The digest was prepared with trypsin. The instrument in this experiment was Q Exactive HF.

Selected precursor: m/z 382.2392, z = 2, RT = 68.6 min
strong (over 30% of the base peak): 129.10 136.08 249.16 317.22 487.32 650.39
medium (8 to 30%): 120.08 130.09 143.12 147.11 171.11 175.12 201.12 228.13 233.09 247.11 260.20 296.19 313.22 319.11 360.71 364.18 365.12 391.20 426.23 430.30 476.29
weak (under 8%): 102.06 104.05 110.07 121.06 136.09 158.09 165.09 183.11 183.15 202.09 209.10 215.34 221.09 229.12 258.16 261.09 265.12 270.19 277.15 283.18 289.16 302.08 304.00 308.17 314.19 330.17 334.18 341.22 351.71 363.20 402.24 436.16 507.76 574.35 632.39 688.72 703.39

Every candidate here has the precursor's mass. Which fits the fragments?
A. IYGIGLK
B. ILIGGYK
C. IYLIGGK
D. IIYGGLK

Option A.

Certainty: secure, 99%
Peak identities: imm. Y (136.08) | y6 (650.39) | y5 (487.32) | a2 (249.16) | y3 (317.22) | y1-H2O (129.10) | int. GIG (228.13) | y1 (147.11) | int. GI-CO (143.12) | y1-NH3 (130.09) | int. YGIG (391.20) | y2 (260.20) | int. GI (171.11) | y4 (430.30) | b3 (334.18) | int. GIGL (341.22) | int. YG (221.09) | b2 (277.15)